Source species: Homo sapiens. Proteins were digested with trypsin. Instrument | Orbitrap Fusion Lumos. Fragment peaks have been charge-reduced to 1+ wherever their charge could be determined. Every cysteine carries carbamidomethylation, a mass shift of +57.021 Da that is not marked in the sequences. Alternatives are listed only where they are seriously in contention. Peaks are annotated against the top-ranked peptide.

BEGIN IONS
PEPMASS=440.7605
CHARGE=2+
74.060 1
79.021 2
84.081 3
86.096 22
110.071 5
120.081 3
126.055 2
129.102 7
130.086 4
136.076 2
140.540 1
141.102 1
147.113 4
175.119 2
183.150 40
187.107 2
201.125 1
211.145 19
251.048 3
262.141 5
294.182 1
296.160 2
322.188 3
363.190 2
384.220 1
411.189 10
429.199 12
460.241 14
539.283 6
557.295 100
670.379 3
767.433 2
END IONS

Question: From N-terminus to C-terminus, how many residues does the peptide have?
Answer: 8 residues in total.

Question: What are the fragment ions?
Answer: y1 +K 147.113, y2 +D 262.141, y3 +T 363.190, y4 +P 460.241, y5 +P 557.295, y6 +I 670.379, y7 +P 767.433, y7(2+) 384.220, b2 +IP 211.145, y1-H2O 129.102, y1-NH3 130.086, y5-H2O 539.283, a2 183.150, int PPT 296.160, int PPTD 411.189, immonium T 74.060, immonium K-NH3 84.081, immonium L/I 86.096

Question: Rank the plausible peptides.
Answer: IPIPPTDK
Estimated confidence: 0.99

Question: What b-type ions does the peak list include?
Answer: b2.

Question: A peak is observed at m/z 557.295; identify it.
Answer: m/z 557.295 is labelled y5, which refers to the last 5 residues (PPTDK), charge 1+.

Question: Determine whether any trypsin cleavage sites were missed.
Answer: There are none.